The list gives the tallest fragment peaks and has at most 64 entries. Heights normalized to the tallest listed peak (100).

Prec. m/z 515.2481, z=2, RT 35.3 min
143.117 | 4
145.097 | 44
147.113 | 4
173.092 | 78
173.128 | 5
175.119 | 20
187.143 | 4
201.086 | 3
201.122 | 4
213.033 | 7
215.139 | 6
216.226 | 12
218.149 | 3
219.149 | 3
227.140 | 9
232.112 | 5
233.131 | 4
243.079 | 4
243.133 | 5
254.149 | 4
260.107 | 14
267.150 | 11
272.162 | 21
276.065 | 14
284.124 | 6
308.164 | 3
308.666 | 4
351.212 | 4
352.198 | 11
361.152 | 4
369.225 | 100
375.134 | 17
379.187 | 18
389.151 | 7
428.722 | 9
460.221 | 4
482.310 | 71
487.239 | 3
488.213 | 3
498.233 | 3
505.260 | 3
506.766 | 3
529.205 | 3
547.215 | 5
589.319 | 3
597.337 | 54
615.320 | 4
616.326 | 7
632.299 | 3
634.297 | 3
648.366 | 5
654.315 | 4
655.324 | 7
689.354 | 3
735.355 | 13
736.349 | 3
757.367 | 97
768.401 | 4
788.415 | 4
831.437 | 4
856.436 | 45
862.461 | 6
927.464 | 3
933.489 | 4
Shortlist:
* FFTEASEAK: 90%
Mods: none; Error: +0.2 ppm; Bonds covered: 5 of 8; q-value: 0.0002
Identified fragments: y1 at 147.113, y2-NH3 at 201.122, y2 at 218.149, a2 at 267.150, y5 at 505.260, y6 at 634.297, y7 at 735.355
Likely interfering peptide: TAVC(+57.02)DIPPR (2+, m/z 514.76): b2 at 173.092, y1 at 175.119, b3 at 272.162, y3 at 369.225, y4 at 482.310, b5 at 547.215, y5 at 597.337, y6 at 757.367, y7 at 856.436, y8 at 927.464

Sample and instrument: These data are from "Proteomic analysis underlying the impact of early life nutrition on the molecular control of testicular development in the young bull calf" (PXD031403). The sample was obtained from Bos taurus. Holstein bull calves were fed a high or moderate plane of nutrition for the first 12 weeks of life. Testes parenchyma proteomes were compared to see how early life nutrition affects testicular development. Experimental condition: material: testes parenchyma. Cleaved with trypsin. How were the spectra acquired? On Q Exactive, using HCD.